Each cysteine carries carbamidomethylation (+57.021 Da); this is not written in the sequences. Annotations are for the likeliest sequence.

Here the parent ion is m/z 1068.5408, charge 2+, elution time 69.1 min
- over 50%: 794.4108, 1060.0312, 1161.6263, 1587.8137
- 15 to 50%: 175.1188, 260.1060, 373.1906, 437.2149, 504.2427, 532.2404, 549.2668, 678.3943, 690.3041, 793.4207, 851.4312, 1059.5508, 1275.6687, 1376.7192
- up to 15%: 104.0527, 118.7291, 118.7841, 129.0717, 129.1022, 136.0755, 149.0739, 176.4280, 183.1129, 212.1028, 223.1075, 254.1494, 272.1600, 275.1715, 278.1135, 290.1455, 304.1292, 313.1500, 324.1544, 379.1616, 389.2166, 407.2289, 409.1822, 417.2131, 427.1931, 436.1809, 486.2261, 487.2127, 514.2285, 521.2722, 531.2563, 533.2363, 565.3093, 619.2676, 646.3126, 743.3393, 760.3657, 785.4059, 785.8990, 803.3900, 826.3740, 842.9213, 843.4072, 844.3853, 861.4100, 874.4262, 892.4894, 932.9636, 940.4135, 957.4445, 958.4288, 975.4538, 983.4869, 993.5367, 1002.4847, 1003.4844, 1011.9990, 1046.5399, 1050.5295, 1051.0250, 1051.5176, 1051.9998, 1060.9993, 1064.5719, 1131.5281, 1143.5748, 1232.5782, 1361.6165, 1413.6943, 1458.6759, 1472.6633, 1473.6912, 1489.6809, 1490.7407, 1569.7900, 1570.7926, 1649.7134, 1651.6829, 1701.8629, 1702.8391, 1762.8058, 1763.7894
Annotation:
175.1188	y1+
290.1455	y2+
437.2149	y3+
565.3093	y4+
678.3943	y5+
793.4207	y6+
892.4894	y7+
993.5367	y8+
1064.5719	y9+
1161.6263	y10+
1275.6687	y11+
1376.7192	y12+
1587.8137	y14+
794.4108	y14++
1701.8629	y15+
851.4312	y15++
932.9636	y16++
983.4869	y17++
1011.9990	y18++
272.1600	b3+
549.2668	b5+
760.3657	b7+
861.4100	b8+
975.4538	b9+
1458.6759	b14+
1569.7900	y14-H2O+
1570.7926	y14-NH3+
785.4059	y14-H2O++
785.8990	y14-NH3++
842.9213	y15-NH3++
1003.4844	y18-NH3++
254.1494	b3-H2O+
417.2131	b4-H2O+
531.2563	b5-H2O+
532.2404	b5-NH3+
743.3393	b7-NH3+
843.4072	b8-H2O+
844.3853	b8-NH3+
957.4445	b9-H2O+
958.4288	b9-NH3+
521.2722	a5+
1060.0312	parent-NH3++
212.1028	int NP
278.1135	int YN
313.1500	int PNT
379.1616	int TYN
427.1931	int NPNT
436.1809	int GTYN
136.0755	Imm-Y
Peptide: IGTYNPNTNPATVDLKFDR (prob. 99%)
PTMs: none | Calculated monoisotopic mass: 2135.0647 Da | Backbone bonds with an ion: 17 of 18 | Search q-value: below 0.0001 | From protein: Small ribosomal subunit protein bS16 (rpsP, A0A139LAP7) | Protein positions: 37-55 | Observed mass: 2135.067 Da | Order taken from the database: P6-N7

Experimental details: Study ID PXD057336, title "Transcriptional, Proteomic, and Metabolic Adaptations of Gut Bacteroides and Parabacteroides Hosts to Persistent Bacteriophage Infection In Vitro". For digestion, trypsin was used. Instrument and fragmentation method: Orbitrap Exploris 480, HCD.